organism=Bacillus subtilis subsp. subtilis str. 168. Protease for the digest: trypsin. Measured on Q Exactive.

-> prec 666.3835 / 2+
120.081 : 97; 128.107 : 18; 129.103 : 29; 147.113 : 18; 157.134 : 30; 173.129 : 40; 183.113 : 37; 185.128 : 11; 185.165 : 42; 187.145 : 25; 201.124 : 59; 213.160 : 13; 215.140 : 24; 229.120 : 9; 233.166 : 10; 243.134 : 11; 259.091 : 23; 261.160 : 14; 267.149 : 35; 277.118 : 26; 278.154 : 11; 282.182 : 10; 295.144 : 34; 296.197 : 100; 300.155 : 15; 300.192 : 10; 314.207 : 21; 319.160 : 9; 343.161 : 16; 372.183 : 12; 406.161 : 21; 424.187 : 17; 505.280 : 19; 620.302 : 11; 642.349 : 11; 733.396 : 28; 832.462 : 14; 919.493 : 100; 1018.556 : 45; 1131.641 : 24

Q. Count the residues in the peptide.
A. Length: 12 residues.

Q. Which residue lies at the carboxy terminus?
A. K, that is, lysine.

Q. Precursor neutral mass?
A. It is 1330.752 Da, since (m/z − 1.00728) × 2 gives that value.

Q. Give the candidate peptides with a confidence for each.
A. VTIVSVIDNLMK - confident, 99%

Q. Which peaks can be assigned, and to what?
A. y1 = 147.113; y2 = 278.154; y4 = 505.280; y5 = 620.302; y6 = 733.396; y7 = 832.462; y8 = 919.493; y9 = 1018.556; y10 = 1131.641; b2 = 201.124; b3 = 314.207; y1-H2O = 129.103; b2-H2O = 183.113; b3-H2O = 296.197; a2 = 173.129; internal IV-CO = 185.165; internal TI-CO = 187.145; internal IV = 213.160; internal TI = 215.140; internal ID = 229.120; internal IVS-H2O = 282.182; internal IVS = 300.192; internal IDN = 343.161

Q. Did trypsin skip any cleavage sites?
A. Count: 0.

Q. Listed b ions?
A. b2 and b3.